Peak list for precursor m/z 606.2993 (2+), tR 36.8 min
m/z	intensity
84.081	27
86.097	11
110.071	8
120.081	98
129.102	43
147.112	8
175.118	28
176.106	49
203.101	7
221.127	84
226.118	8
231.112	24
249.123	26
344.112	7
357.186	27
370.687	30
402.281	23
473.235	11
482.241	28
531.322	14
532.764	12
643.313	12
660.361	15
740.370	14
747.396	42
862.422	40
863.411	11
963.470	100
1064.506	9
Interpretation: FTTDSEEKVR
Match probability: 99%
Also possible: none
Elemental formula: C51H82N14O20
Theoretical neutral mass: 1210.5830 Da
Share of listed intensity explained: 71%
Bond coverage: 8 of 9
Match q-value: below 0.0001
Protein: 5'-3' exoribonuclease 1 (XRN1, P22147)
Location: 522-531
Taxon: Saccharomyces cerevisiae
Measured neutral mass: 1210.584 Da
Fragment assignments:
175.12  y1+ +R
402.28  y3+ +KV
531.32  y4+ +E
660.36  y5+ +E
747.40  y6+ +S
862.42  y7+ +D
963.47  y8+ +T
482.24  y8++
532.76  y9++ +T
249.12  b2+ +FT
473.24  y8-H2O++
231.11  b2-H2O+
221.13  a2+
203.10  int(TT)
84.08  imm. K-NH3
120.08  imm. F

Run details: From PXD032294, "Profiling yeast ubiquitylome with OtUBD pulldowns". The sample was sourced from Saccharomyces cerevisiae. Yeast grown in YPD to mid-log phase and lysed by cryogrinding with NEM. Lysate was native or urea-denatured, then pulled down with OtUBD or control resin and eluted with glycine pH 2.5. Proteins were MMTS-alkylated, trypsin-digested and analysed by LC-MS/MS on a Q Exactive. Experimental condition: material: whole cell lysate, affinity pulldown eluate; medium: YPD; time: mid-exponential phase. Protease: trypsin. The mass spectrometer was Q Exactive.